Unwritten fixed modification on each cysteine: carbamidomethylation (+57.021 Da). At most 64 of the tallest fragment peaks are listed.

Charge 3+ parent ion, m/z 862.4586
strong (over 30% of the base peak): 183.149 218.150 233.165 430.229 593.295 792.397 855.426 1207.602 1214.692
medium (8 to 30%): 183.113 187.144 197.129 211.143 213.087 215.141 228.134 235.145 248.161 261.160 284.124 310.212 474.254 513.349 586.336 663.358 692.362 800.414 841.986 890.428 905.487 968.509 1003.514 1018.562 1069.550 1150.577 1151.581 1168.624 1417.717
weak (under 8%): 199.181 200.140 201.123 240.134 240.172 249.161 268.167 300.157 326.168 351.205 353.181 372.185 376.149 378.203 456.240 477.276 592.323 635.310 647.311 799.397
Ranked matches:
#1 DKLFQEEIFGPIVTIYVYPDAK (near certain)
Chemical formula: C124H185N25O35
Calculated monoisotopic mass: 2584.3465 Da
Mass error: +2.9 ppm
Bonds covered: 12 of 21
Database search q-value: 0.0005
Protein match: Multifunctional fusion protein (DPMN_190685, A0A9D3Y1P5)
Protein positions: 444-465
Taxon: Dreissena polymorpha
Identified fragments: 218.150 y2 +AK, 430.229 y4 +PD, 593.295 y5 +Y, 692.362 y6 +V, 855.426 y7 +Y, 968.509 y8 +I, 1069.550 y9 +T, 1168.624 y10 +V, 890.428 b7, 1003.514 b8 +I, 1150.577 b9 +F, 1207.602 b10 +G, 200.140 y2-H2O, 201.123 y2-NH3, 183.149 internal-PI-CO, 187.144 internal-TI-CO, 197.129 internal-TI-H2O, 211.143 internal-PI, 213.087 internal-PD, 215.141 internal-TI, 233.165 internal-LF-CO, 261.160 internal-LF, 268.167 internal-GPI, 284.124 internal-PDA, 310.212 internal-PIV, 376.149 internal-YPD, 378.203 internal-TIY

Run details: The sample was prepared from Dreissena polymorpha. Proteins were digested with trypsin. Spectrometer: Q Exactive.